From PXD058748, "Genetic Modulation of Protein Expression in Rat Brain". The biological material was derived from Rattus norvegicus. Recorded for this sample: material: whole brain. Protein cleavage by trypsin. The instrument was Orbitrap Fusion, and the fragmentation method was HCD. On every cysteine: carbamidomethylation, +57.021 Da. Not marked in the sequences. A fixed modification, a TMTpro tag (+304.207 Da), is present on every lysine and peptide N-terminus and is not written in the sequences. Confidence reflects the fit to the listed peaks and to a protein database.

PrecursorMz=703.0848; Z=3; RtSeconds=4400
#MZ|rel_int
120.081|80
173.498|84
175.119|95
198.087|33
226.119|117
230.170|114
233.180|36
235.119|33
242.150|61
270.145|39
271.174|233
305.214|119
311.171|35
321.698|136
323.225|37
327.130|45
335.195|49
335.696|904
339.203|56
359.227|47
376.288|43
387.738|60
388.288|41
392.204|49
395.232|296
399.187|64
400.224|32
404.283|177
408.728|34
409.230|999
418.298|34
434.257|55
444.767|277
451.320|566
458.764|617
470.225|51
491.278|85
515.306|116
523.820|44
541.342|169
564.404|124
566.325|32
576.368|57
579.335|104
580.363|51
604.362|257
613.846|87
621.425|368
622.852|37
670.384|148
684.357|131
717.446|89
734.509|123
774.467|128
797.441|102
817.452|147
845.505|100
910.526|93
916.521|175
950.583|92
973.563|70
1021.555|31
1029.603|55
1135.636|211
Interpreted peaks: 451.32 y1 +K; 564.40 y2 +I; 621.43 y3 +G; 734.51 y4 +L; 950.58 y6 +SE; 404.28 b1 +V; 541.34 b2 +H; 271.17 b2++; 670.38 b3 +E; 335.70 b3++; 817.45 b4 +F; 409.23 b4++; 916.52 b5 +V; 458.76 b5++; 1029.60 b6 +L; 515.31 b6++; 579.34 b7++ +Q; 622.85 b8++ +S; 400.22 b4-H2O++; 613.85 b8-H2O++; 376.29 a1; 242.15 internal-LQ; 120.08 imm. F; 305.21 tag ion
Assignment: VHEFVLQSELGIK, 99%
Modifications: only the fixed ones
Precursor mass error: -0.4 ppm
Cleavages seen: 12 of 12
Measured neutral mass: 2106.233 Da